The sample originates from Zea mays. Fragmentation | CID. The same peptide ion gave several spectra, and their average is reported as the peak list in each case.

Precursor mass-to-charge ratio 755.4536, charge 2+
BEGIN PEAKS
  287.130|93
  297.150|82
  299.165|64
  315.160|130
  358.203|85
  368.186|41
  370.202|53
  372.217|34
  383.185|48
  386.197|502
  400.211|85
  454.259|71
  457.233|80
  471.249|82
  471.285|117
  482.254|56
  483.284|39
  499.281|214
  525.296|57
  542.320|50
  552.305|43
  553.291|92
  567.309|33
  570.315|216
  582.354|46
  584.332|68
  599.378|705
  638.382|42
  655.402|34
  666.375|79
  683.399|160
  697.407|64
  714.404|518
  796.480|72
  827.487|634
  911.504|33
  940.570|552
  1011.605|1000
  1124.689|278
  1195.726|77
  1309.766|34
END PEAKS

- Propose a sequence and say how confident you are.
  VTNAIALLDPLTLR 99%

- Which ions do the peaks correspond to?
  y5+ 599.378, y6+ +D 714.404, y7+ +L 827.487, y8+ +L 940.570, y9+ +A 1011.605, y10+ +I 1124.689, y11+ +A 1195.726, y12+ +N 1309.766, b3+ +VTN 315.160, b4+ +A 386.197, b5+ +I 499.281, b6+ +A 570.315, b7+ +L 683.399, b8+ +L 796.480, b9+ +D 911.504, y3-NH3+ 372.217, y5-NH3+ 582.354, b3-H2O+ 297.150, b4-H2O+ 368.186, b5-NH3+ 482.254, b6-H2O+ 552.305, b6-NH3+ 553.291, b7-NH3+ 666.375, a4+ 358.203, a5+ 471.285, a6+ 542.320, a7+ 655.402, int(TNA) 287.130, int(NAI) 299.165, int(NAIA) 370.202, int(TNAI) 400.211

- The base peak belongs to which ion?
  m/z 1011.605 is assigned as y9+, that is, the last 9 residues (ALLDPLTLR), charge 1+.

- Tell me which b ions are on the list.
  b3, b4, b5, b6, b7, b8 and b9.

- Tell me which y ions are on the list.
  y5, y6, y7, y8, y9, y10, y11 and y12.